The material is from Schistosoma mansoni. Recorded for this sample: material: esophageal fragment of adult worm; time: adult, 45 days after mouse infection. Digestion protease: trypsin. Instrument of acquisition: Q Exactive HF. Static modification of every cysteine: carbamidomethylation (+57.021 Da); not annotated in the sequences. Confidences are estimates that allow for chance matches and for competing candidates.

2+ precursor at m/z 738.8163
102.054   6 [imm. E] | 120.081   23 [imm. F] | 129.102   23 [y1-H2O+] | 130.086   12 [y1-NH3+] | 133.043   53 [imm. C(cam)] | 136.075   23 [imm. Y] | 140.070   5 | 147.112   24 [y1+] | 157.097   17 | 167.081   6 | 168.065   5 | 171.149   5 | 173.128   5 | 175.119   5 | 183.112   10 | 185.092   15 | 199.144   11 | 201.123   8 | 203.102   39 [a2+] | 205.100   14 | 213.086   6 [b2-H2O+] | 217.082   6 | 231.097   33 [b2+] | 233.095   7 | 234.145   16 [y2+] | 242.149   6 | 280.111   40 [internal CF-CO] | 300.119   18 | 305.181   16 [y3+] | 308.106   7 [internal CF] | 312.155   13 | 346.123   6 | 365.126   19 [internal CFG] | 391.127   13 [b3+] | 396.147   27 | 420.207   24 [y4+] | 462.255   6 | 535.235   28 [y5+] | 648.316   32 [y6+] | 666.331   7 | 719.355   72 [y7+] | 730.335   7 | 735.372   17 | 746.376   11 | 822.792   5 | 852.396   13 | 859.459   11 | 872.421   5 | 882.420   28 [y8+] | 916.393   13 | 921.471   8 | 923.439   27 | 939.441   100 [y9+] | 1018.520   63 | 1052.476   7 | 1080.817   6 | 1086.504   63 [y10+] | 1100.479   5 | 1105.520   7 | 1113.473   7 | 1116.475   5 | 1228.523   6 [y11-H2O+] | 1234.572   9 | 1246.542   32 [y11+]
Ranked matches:
1) TECFGYALDDASK [confident, 99%]
Modifications: only the fixed ones; Formula: C63H93N15O24S; Calculated mass: 1475.6239 Da; Mass error: -3.9 ppm; Residues whose order the peaks leave open: T1-E2